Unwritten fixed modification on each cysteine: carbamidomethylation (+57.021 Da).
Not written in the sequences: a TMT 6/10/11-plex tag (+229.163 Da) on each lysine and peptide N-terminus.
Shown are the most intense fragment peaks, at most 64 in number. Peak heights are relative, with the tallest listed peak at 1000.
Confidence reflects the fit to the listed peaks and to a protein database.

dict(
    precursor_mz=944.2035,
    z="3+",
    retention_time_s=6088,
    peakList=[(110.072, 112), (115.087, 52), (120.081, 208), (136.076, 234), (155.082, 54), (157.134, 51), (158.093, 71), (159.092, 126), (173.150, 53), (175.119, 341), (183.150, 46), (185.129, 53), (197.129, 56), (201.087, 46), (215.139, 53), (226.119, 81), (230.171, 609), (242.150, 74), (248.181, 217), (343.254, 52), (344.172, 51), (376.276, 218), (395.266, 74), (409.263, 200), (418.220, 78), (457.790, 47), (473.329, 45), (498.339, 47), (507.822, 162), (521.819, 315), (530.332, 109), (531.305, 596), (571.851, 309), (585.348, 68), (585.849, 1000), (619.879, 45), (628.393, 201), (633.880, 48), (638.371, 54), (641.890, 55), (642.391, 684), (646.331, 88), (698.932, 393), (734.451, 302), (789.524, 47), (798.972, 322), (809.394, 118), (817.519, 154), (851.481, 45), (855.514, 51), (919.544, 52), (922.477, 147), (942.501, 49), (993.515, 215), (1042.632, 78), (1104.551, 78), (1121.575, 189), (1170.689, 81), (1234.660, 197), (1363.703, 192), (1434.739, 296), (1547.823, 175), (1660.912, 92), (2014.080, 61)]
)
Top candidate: TKEPQQLLAELQALYDLGWR [99%]
Formula: C124[13C]8H210N30[15N]2O36
Calculated monoisotopic mass: 2829.5795 Da
Precursor error: +3.3 ppm
Backbone bonds with an ion: 16 of 19
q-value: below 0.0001
Source protein: Elongator protein 3/MiaB/NifB (Synpcc7942_1621, Q31MR8)
Location: 197-216
Protein's organism: Synechococcus elongatus
Peak annotations:
m/z 175.119: y1
m/z 418.220: y3
m/z 531.305: y4
m/z 646.331: y5
m/z 809.394: y6
m/z 922.477: y7
m/z 993.515: y8
m/z 1121.575: y9
m/z 1234.660: y10
m/z 1363.703: y11
m/z 1434.739: y12
m/z 1547.823: y13
m/z 1660.912: y14
m/z 2014.080: y17
m/z 817.519: b3
m/z 409.263: b3^2
m/z 457.790: b4^2
m/z 1042.632: b5
m/z 521.819: b5^2
m/z 1170.689: b6
m/z 585.849: b6^2
m/z 642.391: b7^2
m/z 698.932: b8^2
m/z 734.451: b9^2
m/z 798.972: b10^2
m/z 855.514: b11^2
m/z 919.544: b12^2
m/z 158.093: y1-NH3
m/z 344.172: y2-NH3
m/z 1104.551: y9-NH3
m/z 633.880: b7-NH3^2
m/z 789.524: a3
m/z 157.134: LA-CO internal
m/z 185.129: LA internal
m/z 201.087: AE internal
m/z 226.119: PQ internal
m/z 242.150: QL internal
m/z 136.076: immonium Y
m/z 159.092: immonium W
m/z 230.171: whole tag

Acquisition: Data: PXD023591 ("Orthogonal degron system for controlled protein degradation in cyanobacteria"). Taxonomy: Synechococcus elongatus PCC 7942 = FACHB-805. The peptides result from digestion with trypsin.